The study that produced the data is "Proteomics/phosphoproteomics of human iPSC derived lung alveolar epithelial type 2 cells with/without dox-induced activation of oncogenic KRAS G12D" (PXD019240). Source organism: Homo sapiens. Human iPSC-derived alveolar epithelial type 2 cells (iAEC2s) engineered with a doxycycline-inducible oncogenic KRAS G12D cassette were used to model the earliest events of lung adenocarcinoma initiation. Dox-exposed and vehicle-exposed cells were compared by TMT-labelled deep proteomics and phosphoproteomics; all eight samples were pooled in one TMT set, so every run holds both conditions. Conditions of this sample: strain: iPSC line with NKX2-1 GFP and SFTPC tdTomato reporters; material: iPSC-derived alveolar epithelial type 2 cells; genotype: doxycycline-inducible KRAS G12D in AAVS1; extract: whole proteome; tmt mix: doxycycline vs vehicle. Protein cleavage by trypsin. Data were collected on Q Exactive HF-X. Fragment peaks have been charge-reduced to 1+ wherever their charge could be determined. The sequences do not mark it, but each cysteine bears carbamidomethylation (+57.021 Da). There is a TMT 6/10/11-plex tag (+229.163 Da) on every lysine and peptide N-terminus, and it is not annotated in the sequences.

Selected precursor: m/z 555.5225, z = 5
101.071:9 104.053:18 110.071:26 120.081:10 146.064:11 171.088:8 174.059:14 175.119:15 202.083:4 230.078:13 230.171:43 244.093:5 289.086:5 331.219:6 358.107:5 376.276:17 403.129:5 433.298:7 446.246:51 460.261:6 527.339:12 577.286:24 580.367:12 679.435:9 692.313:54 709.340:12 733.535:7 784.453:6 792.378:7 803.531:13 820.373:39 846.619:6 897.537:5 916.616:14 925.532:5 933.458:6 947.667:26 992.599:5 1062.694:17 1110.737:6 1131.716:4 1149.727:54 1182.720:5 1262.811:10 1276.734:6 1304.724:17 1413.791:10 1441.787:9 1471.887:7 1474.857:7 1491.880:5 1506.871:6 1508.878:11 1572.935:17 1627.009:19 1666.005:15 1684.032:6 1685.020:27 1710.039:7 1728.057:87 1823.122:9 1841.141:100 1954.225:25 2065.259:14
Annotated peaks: 1841.141 y12 | 1728.057 y11 | 692.313 b4 | 446.246 b2 | 230.171 cleaved tag | 820.373 b5 | 110.071 imm(H) | 1954.225 y13 | 577.286 b3 | 1627.009 y10 | 104.053 imm(M) | 175.119 y1 | 2065.259 y14-NH3 | 916.616 y6 | 803.531 y5 | 527.339 y7 2+ | 1823.122 y12-H2O | 101.071 imm(Q) | 1710.039 y11-H2O | 792.378 a5 | 933.458 b6 | 331.219 b1 | 1182.720 y8 | 244.093 DQ internal
Possible peptides:
* TDMDQIITSKEHLASKIR, 99%
Molecular formula: C112[13C]12H212N29[15N]3O36S | Monoisotopic mass: 2772.5776 Da | Error: -0.5 ppm | Intensity explained: 59% | Bonds covered: 13 of 17 | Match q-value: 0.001 | Organism: Homo sapiens | Order not fixed by the main ion series: S9-K10, A14-I17